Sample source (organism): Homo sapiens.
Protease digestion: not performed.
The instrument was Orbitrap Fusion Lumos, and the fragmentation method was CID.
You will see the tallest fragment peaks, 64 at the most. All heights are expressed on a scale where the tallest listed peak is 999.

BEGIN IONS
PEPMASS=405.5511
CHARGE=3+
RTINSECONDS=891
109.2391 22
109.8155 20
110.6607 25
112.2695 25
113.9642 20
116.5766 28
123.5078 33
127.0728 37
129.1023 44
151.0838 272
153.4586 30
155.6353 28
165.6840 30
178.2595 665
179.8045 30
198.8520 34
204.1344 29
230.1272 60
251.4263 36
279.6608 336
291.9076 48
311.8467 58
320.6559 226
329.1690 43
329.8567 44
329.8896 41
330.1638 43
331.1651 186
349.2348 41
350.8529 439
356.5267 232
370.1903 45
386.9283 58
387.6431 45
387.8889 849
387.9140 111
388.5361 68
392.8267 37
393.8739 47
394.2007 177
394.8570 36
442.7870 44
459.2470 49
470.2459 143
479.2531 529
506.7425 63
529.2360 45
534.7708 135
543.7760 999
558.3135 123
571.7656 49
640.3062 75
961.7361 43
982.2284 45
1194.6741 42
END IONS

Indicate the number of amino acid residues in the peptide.
Residues: 9.

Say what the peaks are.
230.1272 y3^2+
279.6608 y4^2+
320.6559 b5-NH3^2+
329.1690 b5^2+
370.1903 b6-NH3^2+
459.2470 y3
470.2459 y7-H2O^2+
479.2531 y7^2+
529.2360 int. EQRD
534.7708 y8-H2O^2+
543.7760 y8^2+
558.3135 y4
640.3062 b5-NH3

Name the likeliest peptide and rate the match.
{"KEQRDVHRF": "confident, 99%"}

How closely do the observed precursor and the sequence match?
Calculation gives m/z 405.5511, hence an error of -0.1 ppm.

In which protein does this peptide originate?
Ras-related GTP-binding protein A (RRAGA, Q7L523), residues 220 to 228.